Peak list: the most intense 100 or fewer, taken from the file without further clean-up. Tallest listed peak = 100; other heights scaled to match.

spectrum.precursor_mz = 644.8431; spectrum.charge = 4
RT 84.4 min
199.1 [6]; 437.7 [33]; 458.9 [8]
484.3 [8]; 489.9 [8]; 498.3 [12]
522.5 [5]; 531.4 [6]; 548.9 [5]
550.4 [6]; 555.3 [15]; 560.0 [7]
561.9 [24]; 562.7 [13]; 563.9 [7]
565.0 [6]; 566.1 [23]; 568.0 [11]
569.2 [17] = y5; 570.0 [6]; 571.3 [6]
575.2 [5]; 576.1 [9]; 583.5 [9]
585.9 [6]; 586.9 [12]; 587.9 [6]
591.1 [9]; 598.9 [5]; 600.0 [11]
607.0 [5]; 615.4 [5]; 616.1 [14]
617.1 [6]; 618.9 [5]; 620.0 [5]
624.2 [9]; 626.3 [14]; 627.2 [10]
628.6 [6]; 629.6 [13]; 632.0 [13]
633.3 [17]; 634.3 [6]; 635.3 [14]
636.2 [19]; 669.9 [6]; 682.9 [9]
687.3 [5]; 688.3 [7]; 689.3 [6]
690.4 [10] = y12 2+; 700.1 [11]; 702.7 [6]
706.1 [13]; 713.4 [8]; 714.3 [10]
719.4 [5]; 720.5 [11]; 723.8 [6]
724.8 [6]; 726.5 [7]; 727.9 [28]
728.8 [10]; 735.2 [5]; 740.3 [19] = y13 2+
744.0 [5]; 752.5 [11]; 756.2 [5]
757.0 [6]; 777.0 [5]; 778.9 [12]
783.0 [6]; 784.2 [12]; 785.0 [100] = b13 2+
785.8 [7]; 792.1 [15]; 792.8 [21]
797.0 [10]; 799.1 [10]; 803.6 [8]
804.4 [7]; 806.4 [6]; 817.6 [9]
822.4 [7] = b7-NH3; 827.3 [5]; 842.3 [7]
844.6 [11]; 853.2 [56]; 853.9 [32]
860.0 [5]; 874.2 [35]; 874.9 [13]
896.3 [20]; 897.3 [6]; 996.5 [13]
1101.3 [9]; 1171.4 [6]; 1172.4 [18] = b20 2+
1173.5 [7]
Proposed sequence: IDVEILRMKVQDQDLPNTPHSK
Estimated confidence: 99%
Lower-ranked matches: -
Modifications: none
Chemical formula: C111H186N32O36S
Precursor error: +0.2 ppm
Matched intensity: 15%
Bond coverage: 5 of 21
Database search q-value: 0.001
Measured neutral mass: 2575.343 Da
Residues whose order the peaks leave open: I1-K9, Q11-Q13, D14-N17, T18-H20, S21-K22

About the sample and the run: Digested with trypsin. These are CID spectra. Fragment m/z values are accurate only to about 0.5.